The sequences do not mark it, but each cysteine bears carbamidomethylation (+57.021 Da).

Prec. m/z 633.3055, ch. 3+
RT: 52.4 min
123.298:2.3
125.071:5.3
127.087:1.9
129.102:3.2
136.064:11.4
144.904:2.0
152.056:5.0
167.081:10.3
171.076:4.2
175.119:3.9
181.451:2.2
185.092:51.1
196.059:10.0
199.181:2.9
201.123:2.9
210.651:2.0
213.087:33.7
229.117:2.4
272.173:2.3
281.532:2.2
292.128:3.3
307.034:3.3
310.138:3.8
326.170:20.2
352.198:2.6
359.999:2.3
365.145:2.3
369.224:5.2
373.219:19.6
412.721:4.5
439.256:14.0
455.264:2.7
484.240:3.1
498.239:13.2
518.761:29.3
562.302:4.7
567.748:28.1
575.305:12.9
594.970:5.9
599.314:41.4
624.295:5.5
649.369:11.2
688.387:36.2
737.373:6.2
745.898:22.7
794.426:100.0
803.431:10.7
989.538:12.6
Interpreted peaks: [(175.119, "y1+"), (185.092, "a2+"), (201.123, "internal DL-CO"), (213.087, "b2+"), (229.117, "internal DL"), (292.128, "b3-H2O+"), (310.138, "b3+"), (326.170, "internal PDL"), (373.219, "y3+"), (412.721, "y7-H3PO4++"), (439.256, "internal PDLL"), (518.761, "y9-H3PO4++"), (567.748, "y9++"), (575.305, "y10-H3PO4++"), (599.314, "y5+"), (624.295, "y10++"), (688.387, "y12-H3PO4++"), (737.373, "y12++"), (745.898, "y13-H3PO4++"), (794.426, "y14-H3PO4++")]
Likeliest peptide: DPPDLLIPDRS[+79.9663]PEPTR
How sure: almost certain
Other possibilities: -
Modifications: phosphorylation on S11; Error: -1.9 ppm; Explained intensity: 75%; Bond coverage: 8 of 15; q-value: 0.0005; Protein match: Peptidyl-prolyl cis-trans isomerase-like 4 (PPIL4, Q8WUA2); Residues: 168-183; Taxon: Homo sapiens; Measured neutral mass: 1896.895 Da; Specificity: one end was not made by the enzyme; Order not fixed by the main ion series: D1-P2, P8-S11, P12-E13, P14-T15

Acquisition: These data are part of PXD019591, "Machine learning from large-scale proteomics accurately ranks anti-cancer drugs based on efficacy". Biological source: Homo sapiens. Proteomic and phosphoproteomic profiling of a panel of AML, esophageal and hepatocellular carcinoma cell lines, each grown in three independent cultures, to train a machine learning model that ranks anti-cancer drugs by efficacy. Runs are basal profiles without drug treatment. The peptides come from proteins digested with trypsin. The data come from Q Exactive Plus.